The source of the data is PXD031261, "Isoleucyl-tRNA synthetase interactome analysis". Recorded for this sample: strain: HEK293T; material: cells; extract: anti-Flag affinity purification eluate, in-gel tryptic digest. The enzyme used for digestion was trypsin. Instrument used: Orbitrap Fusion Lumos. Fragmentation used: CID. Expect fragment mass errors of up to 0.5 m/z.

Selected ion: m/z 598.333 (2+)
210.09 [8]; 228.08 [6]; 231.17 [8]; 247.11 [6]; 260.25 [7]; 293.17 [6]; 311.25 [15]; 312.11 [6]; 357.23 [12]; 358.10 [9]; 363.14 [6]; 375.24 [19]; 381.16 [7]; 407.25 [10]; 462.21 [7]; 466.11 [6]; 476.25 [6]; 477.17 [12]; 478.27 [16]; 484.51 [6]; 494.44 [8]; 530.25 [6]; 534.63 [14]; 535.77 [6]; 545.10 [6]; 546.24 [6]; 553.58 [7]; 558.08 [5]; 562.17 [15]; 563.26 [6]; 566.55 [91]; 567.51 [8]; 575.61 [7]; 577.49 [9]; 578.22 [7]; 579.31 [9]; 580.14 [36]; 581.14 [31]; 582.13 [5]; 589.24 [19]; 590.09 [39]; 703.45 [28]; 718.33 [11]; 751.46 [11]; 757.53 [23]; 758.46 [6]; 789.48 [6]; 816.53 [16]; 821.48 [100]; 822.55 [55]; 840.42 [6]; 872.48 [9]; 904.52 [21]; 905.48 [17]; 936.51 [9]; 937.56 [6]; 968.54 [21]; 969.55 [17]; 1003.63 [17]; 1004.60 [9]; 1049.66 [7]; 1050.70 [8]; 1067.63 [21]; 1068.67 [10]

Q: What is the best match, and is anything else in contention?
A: KVM(ox)PFVAM(ox)IK
Chance of being right: 99%

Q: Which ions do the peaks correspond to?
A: [(210.09, "b2-H2O+"), (228.08, "b2+"), (260.25, "y2+"), (357.23, "b3-H2O+"), (375.24, "b3+"), (407.25, "y3+"), (478.27, "y4+"), (577.49, "y5+"), (589.24, "parent-H2O++"), (718.33, "b6+"), (789.48, "b7+"), (821.48, "y7+"), (822.55, "y7+ M+1"), (936.51, "b8+"), (937.56, "b8+ M+1"), (968.54, "y8+"), (1049.66, "b9+"), (1067.63, "y9+"), (1068.67, "y9+ M+1")]

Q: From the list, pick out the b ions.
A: b2, b3, b6, b7, b8 and b9.